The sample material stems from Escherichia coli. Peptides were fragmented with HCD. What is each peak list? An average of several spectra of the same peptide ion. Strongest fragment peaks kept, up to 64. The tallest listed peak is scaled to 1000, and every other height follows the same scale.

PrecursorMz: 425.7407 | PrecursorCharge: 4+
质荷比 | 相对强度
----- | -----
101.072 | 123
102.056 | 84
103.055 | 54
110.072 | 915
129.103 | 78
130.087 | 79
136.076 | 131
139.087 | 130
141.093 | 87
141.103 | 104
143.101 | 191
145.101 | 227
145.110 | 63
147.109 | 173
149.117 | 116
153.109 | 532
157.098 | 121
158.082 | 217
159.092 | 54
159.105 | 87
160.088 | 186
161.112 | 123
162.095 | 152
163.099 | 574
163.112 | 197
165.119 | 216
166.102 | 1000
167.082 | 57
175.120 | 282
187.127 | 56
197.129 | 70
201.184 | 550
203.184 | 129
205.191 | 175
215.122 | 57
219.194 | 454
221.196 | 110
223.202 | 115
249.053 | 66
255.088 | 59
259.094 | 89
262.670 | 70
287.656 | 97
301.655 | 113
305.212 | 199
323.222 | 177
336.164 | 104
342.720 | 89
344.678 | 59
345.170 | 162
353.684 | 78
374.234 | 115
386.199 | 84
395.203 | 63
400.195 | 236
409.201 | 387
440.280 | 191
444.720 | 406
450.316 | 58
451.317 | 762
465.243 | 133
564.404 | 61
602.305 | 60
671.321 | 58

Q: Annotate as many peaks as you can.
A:
451.32 y1
564.40 y2
465.24 b1
602.31 b2
301.66 b2^2
345.17 b3^2
409.20 b4^2
444.72 b5^2
671.32 b3-H2O
336.16 b3-H2O^2
400.20 b4-H2O^2
101.07 imm Q
110.07 imm H
305.21 whole tag

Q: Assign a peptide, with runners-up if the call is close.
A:
  (itraq8)-C(cam)HSQAFTIK(itraq8) - firm, 99%

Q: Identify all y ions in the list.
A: y1 and y2.

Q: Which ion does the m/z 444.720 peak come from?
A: The peak at m/z 444.720 is the ion b5^2, which here means the first 5 residues (CHSQA), charge 2+.

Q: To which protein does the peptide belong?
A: Aspartate-semialdehyde dehydrogenase (asd, P0A9Q9), residues 273 to 281.

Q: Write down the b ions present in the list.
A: b1, b2, b3, b4 and b5.